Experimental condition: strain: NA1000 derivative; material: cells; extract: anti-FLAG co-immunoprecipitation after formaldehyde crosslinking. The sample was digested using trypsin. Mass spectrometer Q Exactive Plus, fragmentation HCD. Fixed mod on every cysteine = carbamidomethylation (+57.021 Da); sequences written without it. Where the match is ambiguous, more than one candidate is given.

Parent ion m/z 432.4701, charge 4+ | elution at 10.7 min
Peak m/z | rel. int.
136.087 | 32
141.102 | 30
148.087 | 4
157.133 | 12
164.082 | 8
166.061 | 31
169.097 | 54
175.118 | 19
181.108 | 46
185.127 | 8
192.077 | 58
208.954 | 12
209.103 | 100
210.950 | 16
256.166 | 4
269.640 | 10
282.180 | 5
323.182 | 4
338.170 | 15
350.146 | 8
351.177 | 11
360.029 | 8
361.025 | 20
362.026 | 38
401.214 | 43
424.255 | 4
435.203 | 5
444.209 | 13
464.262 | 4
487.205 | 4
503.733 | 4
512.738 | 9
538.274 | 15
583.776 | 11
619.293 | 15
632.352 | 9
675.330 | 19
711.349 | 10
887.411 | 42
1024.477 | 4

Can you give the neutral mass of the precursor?
1725.851 Da, the result of (m/z minus 1.00728) times 4.

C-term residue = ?
It is arginine (R).

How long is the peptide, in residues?
The peptide has 16 residues.

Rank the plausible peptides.
AHPAIAAAHPDHHPER (99%)

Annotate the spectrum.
[(175.118, "y1"), (401.214, "y3"), (538.274, "y4"), (269.640, "y4(2+)"), (675.330, "y5"), (338.170, "y5(2+)"), (887.411, "y7"), (444.209, "y7(2+)"), (1024.477, "y8"), (512.738, "y8(2+)"), (583.776, "y10(2+)"), (619.293, "y11(2+)"), (711.349, "y13(2+)"), (209.103, "b2"), (632.352, "b7"), (435.203, "y7-H2O(2+)"), (503.733, "y8-H2O(2+)"), (181.108, "a2"), (141.102, "internal PA-CO"), (157.133, "internal AI-CO"), (169.097, "internal PA"), (185.127, "internal AI"), (256.166, "internal AIA"), (282.180, "internal PAI"), (350.146, "internal HPD"), (351.177, "internal AAAH"), (424.255, "internal PAIAA"), (487.205, "internal HPDH")]

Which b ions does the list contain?
b2 and b7.

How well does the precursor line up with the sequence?
Compared with the calculated m/z (432.4685), the error amounts to +3.8 ppm.